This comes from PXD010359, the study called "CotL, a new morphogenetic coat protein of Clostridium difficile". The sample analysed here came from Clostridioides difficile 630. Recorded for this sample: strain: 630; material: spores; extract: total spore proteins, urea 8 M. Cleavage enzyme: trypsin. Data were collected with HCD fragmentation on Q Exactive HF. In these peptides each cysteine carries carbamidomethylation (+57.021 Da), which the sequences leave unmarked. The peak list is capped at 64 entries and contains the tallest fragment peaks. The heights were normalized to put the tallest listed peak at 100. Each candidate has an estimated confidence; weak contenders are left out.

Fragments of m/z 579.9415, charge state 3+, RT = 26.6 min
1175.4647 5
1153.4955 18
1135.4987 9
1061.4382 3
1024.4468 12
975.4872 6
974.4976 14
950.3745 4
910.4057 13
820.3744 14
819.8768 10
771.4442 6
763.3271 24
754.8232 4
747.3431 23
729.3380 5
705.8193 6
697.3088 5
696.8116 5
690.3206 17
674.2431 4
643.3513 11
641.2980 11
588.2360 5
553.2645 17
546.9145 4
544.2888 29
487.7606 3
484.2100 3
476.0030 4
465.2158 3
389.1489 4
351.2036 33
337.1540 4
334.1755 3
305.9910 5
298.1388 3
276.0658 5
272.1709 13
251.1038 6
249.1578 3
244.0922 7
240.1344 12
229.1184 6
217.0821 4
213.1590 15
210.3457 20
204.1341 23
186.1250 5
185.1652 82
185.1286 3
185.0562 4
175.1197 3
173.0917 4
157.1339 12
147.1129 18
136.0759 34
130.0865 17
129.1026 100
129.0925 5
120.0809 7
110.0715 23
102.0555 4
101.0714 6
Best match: VLDEKENYGHSDFGK
P(correct): 99%
Modified residues: none
Molecular formula: C76H112N20O27
Calculated monoisotopic mass: 1736.8006 Da
Mass error: +1.2 ppm
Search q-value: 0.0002
Protein's organism: Clostridioides difficile
Measured neutral mass: 1736.803 Da
Fragment assignments: 102.0555 E immonium, 110.0715 H immonium, 120.0809 F immonium, 129.1026 y1-H2O, 130.0865 y1-NH3, 136.0759 Y immonium, 147.1129 y1, 185.1652 a2, 186.1250 y2-H2O, 204.1341 y2, 213.1590 b2, 229.1184 internal LD, 244.0922 internal EN, 334.1755 y3-NH3, 337.1540 y6-NH3^2, 351.2036 y3, 546.9145 y14^3, 553.2645 y5, 641.2980 y11^2, 690.3206 y6, 696.8116 y12-H2O^2, 697.3088 y12-NH3^2, 705.8193 y12^2, 729.3380 y7-H2O, 747.3431 y7, 754.8232 y13-NH3^2, 763.3271 y13^2, 819.8768 y14^2, 820.3744 y14^2 isotope, 910.4057 y8, 1024.4468 y9, 1153.4955 y10